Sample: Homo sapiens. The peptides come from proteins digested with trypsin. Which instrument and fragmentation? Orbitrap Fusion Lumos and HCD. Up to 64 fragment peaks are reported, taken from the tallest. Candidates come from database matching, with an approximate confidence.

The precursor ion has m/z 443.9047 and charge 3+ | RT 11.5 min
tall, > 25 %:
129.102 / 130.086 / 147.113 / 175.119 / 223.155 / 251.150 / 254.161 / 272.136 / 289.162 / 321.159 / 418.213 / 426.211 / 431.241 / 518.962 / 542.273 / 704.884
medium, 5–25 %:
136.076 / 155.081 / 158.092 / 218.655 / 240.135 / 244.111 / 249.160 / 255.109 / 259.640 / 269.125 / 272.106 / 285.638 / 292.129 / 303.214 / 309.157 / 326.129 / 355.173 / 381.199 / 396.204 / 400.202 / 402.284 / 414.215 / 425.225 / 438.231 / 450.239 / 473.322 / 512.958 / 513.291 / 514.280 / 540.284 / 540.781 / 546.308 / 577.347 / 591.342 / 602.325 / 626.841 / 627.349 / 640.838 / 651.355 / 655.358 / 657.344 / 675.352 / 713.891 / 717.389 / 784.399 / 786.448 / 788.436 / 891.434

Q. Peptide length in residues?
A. Length: 10 residues.

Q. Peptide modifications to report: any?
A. Yes, the peptide is modified: propionamide on C9.

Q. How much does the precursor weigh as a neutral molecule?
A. Computed: 1328.692 Da. Method: (m/z − 1.00728) × 3.

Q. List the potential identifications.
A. HLYQIEKPC[Propionamide]K (0.90)

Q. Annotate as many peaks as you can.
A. y1 at 147.113 | y2 at 321.159 | y3 at 418.213 | y4 at 546.308 | y5 at 675.352 | y6 at 788.436 | y8^2 at 540.284 | b2 at 251.150 | b3 at 414.215 | b4 at 542.273 | b5 at 655.358 | b6 at 784.399 | y1-H2O at 129.102 | y1-NH3 at 130.086 | y3-H2O at 400.202 | y5-H2O at 657.344 | y7-NH3^2 at 450.239 | b3-H2O at 396.204 | a2 at 223.155 | a4 at 514.280 | precursor-NH3^3 at 438.231 | imm(Y) at 136.076 | y8^2 13C at 540.781

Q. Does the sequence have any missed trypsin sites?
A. No missed sites.

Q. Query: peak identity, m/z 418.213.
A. Identity of m/z 418.213: y3 - the last 3 residues (PCK), charge 1+.